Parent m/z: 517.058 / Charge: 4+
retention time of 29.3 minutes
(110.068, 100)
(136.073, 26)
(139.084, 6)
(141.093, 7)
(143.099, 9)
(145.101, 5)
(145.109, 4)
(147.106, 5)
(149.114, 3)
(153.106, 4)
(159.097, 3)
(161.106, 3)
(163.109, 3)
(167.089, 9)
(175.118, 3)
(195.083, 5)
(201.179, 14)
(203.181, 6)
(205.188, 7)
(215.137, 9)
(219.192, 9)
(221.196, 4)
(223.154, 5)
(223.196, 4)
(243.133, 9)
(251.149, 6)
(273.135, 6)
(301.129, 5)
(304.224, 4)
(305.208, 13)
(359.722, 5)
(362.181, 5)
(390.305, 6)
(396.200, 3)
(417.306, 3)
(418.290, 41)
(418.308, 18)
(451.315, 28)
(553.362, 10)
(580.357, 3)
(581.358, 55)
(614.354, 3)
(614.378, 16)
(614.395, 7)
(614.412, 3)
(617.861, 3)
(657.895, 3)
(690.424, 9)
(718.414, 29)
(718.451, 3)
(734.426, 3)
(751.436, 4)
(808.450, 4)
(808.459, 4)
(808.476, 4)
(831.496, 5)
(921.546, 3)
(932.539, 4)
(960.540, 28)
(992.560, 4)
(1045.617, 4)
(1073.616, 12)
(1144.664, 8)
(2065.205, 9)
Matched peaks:
110.068,imm H
136.073,imm Y
215.137,internal-LE-CO
243.133,internal-LE
251.149,y3 3+
273.135,internal-YH-CO
301.129,internal-YH
390.305,a1
418.290,b1
451.315,y1
553.362,a2
581.358,b2
614.378,y2
617.861,y8 2+
657.895,b9 2+
690.424,a3
718.414,b3
734.426,y10-NH3 2+
751.436,y3
808.459,y4
831.496,b4
921.546,y5
932.539,a5
960.540,b5
992.560,y6
1073.616,b6
1144.664,b7
2065.205,p
Match: [iTRAQ8plex]-LYHLEIALGHYK[iTRAQ8plex]
Confidence: 0.99
Alternative assignments: none in contention
PTMs: an iTRAQ 8-plex tag on the N-terminus and an iTRAQ 8-plex tag on K12 | Share of listed intensity explained: 69% | Bond coverage: 11 of 11 | Measured neutral mass: 2064.203 Da | Order taken from the database: none

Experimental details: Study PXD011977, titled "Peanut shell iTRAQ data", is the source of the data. Sample organism: Arachis hypogaea. Recorded for this sample: run type: fraction series; material: shell; extract: high-pH reversed-phase peptide fraction; itraq channels: mixed treatment conditions. Digestion of the proteins employed trypsin. Which instrument? TripleTOF 5600.